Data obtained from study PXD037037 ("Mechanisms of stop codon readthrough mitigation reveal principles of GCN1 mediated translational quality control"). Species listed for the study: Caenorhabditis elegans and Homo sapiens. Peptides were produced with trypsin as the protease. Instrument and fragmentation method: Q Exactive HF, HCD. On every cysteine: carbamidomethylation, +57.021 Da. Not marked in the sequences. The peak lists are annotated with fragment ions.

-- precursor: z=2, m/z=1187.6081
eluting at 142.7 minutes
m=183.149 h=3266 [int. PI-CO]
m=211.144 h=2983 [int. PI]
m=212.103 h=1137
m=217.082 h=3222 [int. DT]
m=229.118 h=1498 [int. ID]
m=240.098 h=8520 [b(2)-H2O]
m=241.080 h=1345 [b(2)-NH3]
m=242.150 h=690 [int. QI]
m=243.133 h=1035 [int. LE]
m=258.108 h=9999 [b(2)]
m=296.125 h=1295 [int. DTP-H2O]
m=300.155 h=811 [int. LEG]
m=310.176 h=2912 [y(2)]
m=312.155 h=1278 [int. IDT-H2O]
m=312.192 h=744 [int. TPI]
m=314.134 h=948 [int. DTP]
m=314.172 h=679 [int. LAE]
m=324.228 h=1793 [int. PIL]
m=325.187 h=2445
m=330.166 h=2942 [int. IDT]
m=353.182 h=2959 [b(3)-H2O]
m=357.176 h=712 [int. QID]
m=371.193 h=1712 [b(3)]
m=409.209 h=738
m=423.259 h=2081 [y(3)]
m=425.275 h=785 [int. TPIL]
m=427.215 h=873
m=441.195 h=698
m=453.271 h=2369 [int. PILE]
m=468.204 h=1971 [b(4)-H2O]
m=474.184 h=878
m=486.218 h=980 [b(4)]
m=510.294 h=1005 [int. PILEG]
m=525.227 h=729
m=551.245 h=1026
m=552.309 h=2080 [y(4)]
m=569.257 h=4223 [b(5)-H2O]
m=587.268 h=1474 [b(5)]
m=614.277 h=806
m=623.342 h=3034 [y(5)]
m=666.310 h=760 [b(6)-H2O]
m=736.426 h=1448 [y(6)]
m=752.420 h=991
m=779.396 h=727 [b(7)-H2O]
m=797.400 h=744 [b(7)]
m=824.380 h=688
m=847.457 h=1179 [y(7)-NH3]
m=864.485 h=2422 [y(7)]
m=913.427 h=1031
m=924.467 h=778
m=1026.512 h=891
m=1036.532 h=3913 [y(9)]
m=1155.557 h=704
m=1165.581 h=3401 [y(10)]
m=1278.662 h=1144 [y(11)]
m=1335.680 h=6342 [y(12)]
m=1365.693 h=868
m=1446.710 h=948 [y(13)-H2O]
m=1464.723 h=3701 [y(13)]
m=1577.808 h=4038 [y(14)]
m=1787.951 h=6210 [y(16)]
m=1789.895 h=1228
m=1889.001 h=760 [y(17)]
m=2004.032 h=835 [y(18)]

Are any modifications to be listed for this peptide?
No modification to report.

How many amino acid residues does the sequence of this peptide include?
It contains 21 residues.

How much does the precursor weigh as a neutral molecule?
2373.202 Da. Working: subtract the proton mass 1.00728 from the m/z, then multiply by 2.

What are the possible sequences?
EQIDTPILEGLEGDQLAELYK
Certainty: 0.99
Alternatives: nothing close

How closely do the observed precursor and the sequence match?
Calculated m/z: 1187.6048; error: +2.7 ppm.

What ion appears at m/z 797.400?
m/z 797.400 is due to b(7), that is, the first 7 residues (EQIDTPI), charge 1+.